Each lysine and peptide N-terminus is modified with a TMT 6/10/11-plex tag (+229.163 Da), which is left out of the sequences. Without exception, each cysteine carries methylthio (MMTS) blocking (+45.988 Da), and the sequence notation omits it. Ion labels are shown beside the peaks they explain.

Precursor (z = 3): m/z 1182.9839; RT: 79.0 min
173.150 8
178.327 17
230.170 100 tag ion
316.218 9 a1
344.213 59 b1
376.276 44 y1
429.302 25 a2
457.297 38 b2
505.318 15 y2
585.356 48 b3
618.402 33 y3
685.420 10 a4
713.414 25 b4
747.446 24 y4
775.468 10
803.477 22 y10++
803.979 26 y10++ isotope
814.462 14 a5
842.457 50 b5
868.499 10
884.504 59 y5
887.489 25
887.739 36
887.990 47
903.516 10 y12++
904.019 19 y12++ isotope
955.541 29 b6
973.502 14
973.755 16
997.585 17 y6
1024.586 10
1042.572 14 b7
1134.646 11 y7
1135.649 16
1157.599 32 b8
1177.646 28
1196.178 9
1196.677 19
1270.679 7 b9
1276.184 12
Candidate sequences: {"NLQQEISDLTEQIAEGGKHIHELEK": 0.99}
Backbone bonds with an ion: 18 of 24 | Precursor neutral mass: 3545.930 Da

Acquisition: The sample analysed here came from Mus musculus. Conditions of this sample: strain: C57BL/6J; material: quadriceps muscle; extract: TiO2 phosphopeptide enrichment (acetyl-lysine flow-through); sex: male; mixed groups: young, aged, aged + Corylin, pooled reference. Cleavage enzyme: trypsin. The mass spectrometer was Orbitrap Fusion Lumos.